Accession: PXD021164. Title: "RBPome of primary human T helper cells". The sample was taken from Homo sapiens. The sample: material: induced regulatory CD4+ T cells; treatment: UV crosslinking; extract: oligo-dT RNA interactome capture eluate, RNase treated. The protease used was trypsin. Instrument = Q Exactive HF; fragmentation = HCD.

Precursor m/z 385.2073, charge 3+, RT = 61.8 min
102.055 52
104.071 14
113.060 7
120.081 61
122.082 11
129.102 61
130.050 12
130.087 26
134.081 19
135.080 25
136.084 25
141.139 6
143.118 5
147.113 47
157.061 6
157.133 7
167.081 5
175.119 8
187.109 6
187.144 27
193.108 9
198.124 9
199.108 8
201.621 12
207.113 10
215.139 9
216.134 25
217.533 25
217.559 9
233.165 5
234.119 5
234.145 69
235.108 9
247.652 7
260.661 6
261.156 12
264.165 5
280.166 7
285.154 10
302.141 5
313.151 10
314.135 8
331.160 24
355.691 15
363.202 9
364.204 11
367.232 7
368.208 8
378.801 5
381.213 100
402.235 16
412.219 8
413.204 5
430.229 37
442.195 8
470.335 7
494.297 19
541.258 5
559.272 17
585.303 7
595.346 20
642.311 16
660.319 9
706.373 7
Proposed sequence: KSDVETIFSK [high, 99%]
PTMs: none | Molecular formula: C51H84N12O18 | Calculated monoisotopic mass: 1152.6027 Da | Error: -2.2 ppm | Explained intensity: 69% | Bond coverage: 8 of 9
Peak labels:
102.055 52 imm. E
104.071 14 unknown
113.060 7 unknown
120.081 61 imm. F
122.082 11 unknown
129.102 61 y1-H2O
130.050 12 unknown
130.087 26 y1-NH3
134.081 19 unknown
135.080 25 unknown
136.084 25 unknown
141.139 6 unknown
143.118 5 unknown
147.113 47 y1
157.061 6 unknown
157.133 7 unknown
167.081 5 unknown
175.119 8 unknown
187.109 6 unknown
187.144 27 TI-CO internal
193.108 9 unknown
198.124 9 b2-H2O
199.108 8 b2-NH3
201.621 12 unknown
207.113 10 FS-CO internal
215.139 9 TI internal
216.134 25 b2
217.533 25 unknown
217.559 9 unknown
233.165 5 unknown
234.119 5 unknown
234.145 69 y2
235.108 9 FS internal
247.652 7 y4++
260.661 6 unknown
261.156 12 unknown
264.165 5 unknown
280.166 7 unknown
285.154 10 unknown
302.141 5 unknown
313.151 10 b3-H2O
314.135 8 b3-NH3
331.160 24 b3
355.691 15 unknown
363.202 9 y3-H2O
364.204 11 unknown
367.232 7 unknown
368.208 8 unknown
378.801 5 unknown
381.213 100 y3
402.235 16 a4
412.219 8 b4-H2O
413.204 5 b4-NH3
430.229 37 b4
442.195 8 unknown
470.335 7 unknown
494.297 19 y4
541.258 5 b5-H2O
559.272 17 b5
585.303 7 unknown
595.346 20 y5
642.311 16 b6-H2O
660.319 9 b6
706.373 7 y6-H2O